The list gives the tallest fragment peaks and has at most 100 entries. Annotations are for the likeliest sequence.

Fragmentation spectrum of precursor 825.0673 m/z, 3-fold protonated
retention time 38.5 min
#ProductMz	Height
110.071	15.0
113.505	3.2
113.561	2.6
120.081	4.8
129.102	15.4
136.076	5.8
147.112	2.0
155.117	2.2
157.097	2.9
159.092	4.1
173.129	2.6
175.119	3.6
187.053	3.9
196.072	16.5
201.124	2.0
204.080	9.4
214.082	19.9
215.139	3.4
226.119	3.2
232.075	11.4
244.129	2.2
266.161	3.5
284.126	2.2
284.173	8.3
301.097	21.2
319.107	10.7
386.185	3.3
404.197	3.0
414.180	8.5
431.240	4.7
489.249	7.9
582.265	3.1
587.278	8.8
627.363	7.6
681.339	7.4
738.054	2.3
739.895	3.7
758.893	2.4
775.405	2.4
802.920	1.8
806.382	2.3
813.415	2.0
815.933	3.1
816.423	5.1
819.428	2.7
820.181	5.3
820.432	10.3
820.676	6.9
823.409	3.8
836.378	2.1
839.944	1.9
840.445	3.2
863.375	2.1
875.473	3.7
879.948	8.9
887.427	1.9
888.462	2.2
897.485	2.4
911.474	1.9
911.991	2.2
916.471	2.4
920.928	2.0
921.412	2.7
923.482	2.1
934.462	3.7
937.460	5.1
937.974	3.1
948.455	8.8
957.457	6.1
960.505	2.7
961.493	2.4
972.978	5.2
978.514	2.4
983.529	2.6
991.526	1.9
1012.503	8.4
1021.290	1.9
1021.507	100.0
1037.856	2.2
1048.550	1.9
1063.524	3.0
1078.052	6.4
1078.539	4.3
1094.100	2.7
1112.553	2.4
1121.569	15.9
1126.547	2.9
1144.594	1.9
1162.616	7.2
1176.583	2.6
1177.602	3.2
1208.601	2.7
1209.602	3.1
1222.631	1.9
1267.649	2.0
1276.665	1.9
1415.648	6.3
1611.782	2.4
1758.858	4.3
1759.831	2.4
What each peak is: y1 = 147.112 | y2 = 284.173 | y3 = 431.240 | y5 = 627.363 | y8 = 916.471 | y13++ = 758.893 | y14++ = 823.409 | y15++ = 879.948 | y16++ = 937.460 | y17++ = 972.978 | y18++ = 1021.507 | y19++ = 1078.052 | y20++ = 1121.569 | y21++ = 1208.601 | b2 = 232.075 | b3 = 319.107 | y1-H2O = 129.102 | y2-H2O = 266.161 | y18-H2O++ = 1012.503 | y20-H2O++ = 1112.553 | b3-H2O = 301.097 | b4-H2O = 414.180 | b6-H2O = 582.265 | a2 = 204.080 | internal-SI-CO = 173.129 | internal-SI = 201.124 | internal-PAD = 284.126 | immonium H = 110.071 | immonium F = 120.081
Sequences that fit: {"GC[+71.0371]SIPADLESELRDTGMPVFHK": "90%"}
Calculated monoisotopic mass: 2472.1777 Da; Bonds covered: 14 of 21; Protein match: S-adenosylmethionine-dependent methyltransferase domain-containing protein (Amuc_1977, B2UNS4); Protein's organism: Akkermansia muciniphila; Stretches of unproven order: S10-D14, T15-M17, P18-V19

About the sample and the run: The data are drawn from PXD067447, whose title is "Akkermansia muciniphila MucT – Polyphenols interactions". Species: Akkermansia muciniphila ATCC BAA-835. Sample conditions: strain: MucT (ATCC BAA-835); material: cells; medium: basal medium; treatment: vehicle control; time: 12 h. Digested with trypsin. The mass spectrometer used was Orbitrap Exploris 480, with HCD as the fragmentation method.